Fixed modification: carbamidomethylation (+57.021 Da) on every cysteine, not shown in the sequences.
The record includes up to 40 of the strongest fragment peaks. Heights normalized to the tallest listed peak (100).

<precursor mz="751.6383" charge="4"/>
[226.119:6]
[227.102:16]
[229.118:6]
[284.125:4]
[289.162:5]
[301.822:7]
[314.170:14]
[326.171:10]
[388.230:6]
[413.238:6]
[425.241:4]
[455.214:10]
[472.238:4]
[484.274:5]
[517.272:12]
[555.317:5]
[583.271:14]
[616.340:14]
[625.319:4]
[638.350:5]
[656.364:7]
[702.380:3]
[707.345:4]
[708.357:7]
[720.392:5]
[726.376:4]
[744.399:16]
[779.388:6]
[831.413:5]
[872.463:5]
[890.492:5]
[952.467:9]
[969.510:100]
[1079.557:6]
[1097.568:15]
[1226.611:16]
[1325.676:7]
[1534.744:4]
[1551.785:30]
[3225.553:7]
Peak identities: 289.16 y2 +NR, 388.23 y3 +V, 517.27 y4 +E, 616.34 y5 +V, 744.40 y6 +Q, 872.46 y7 +Q, 969.51 y8 +P, 1097.57 y9 +Q, 1226.61 y10 +E, 1325.68 y11 +V, 1551.79 y13 +PE, 314.17 b3 +AIE, 413.24 b4 +V, 484.27 b5 +A, 555.32 b6 +A, 656.36 b7 +T, 1079.56 y9-H2O, 1534.74 y13-NH3, 638.35 b7-H2O, 226.12 int. QP, 227.10 int. PE, 229.12 int. EV, 326.17 int. PEV, 425.24 int. PVVE, 455.21 int. PEVE, 583.27 int. PEVEQ, 625.32 int. PVVEAE
Call: AIEVAATPVVEAETAPEVEQPQQVEVNR (0.99)
Elemental formula: C129H211N35O47
Error: +1.5 ppm
Explained intensity: 83%
Bonds covered: 16 of 27
Protein's organism: Sordaria macrospora
Stretches of unproven order: A1-E3, P8-A15, P16-E17, N27-R28

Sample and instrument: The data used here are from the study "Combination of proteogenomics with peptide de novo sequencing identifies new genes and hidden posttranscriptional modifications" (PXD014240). Sample: Sordaria macrospora. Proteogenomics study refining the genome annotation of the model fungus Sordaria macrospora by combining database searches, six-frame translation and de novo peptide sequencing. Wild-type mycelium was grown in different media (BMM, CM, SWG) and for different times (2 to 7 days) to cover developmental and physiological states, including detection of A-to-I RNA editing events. The sample: strain: R19027 (wild type); genotype: wild type; genome: PRJNA391581; material: mycelium; time: 7 days; medium: BMM liquid medium; method: trypsin digestion, pH 8. Proteolysis was carried out with trypsin.